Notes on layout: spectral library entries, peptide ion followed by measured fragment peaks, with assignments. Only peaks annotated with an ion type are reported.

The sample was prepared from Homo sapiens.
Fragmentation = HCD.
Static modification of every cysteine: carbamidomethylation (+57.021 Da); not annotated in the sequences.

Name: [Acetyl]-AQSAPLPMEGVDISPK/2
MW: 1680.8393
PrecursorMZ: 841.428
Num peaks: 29
114.056 7 b1
129.103 3 y1-H2O
130.086 2 y1-NH3
147.113 2 y1
183.150 4 PL-CO internal
201.106 2 PM-CO internal
211.145 2 PL internal
214.119 2 a2
224.104 1 b2-H2O
226.156 2 y2-H2O
229.101 2 PM internal
242.114 19 b2
244.167 5 y2
301.151 2 a3
311.136 100 b3-H2O
329.147 8 b3
331.199 6 y3
358.146 2 PME internal
382.173 32 b4-H2O
400.185 3 b4
415.167 2 PMEG internal
444.283 2 y4
536.772 4 y10^2+
559.314 2 y5
629.265 5 PMEGVD internal
715.401 2 y7
975.491 1 y9
1072.535 12 y10
1282.677 10 y12
ID confidence: almost certain